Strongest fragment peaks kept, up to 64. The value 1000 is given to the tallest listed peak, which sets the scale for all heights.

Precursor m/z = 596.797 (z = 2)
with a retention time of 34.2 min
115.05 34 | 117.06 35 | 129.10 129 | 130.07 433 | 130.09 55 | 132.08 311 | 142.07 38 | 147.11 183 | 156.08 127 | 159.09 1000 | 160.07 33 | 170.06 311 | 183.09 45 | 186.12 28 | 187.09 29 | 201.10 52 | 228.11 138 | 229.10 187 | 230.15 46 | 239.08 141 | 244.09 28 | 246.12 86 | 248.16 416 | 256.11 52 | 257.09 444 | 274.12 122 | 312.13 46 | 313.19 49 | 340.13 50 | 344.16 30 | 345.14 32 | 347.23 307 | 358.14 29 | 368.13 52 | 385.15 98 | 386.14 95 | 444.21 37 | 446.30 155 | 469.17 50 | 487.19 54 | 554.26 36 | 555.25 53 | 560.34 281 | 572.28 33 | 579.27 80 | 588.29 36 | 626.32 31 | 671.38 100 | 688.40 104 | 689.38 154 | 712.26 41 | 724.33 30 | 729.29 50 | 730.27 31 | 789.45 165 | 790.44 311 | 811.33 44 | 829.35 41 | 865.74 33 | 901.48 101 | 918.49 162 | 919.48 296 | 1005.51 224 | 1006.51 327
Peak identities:
y1+ +K	147.11
y2+ +T	248.16
y3+ +V	347.23
y4+ +V	446.30
y5+ +N	560.34
y6+ +Q[Deamidated]	689.38
y7+ +T	790.44
y8+ +E	919.48
y9+ +S	1006.51
b2+ +WS	274.12
y1-H2O+	129.10
y1-NH3+	130.09
y2-H2O+	230.15
y6-H2O+	671.38
b2-H2O+	256.11
b3-H2O+	385.15
b6-H2O+	729.29
b6-NH3+	730.27
a2+	246.12
int. Q[Deamidated]N	244.09
int. NVV	313.19
int. TQ[Deamidated]N	345.14
int. TQ[Deamidated]NV	444.21
immonium W	159.09
Possible sequences:
1. WSETQ[Deamidated]NVVTK (95%)
2. WSETQN[Deamidated]VVTK (5%)
Theoretical neutral mass: 1191.5772 Da; Matched intensity: 52%; Protein match: Coiled-coil domain-containing protein 43 (CCDC43, Q96MW1); Protein positions: 84-93; Organism: Homo sapiens; Order taken from the database: none

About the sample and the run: Sample origin: Homo sapiens. The digesting enzyme was trypsin. Dissociation method: HCD.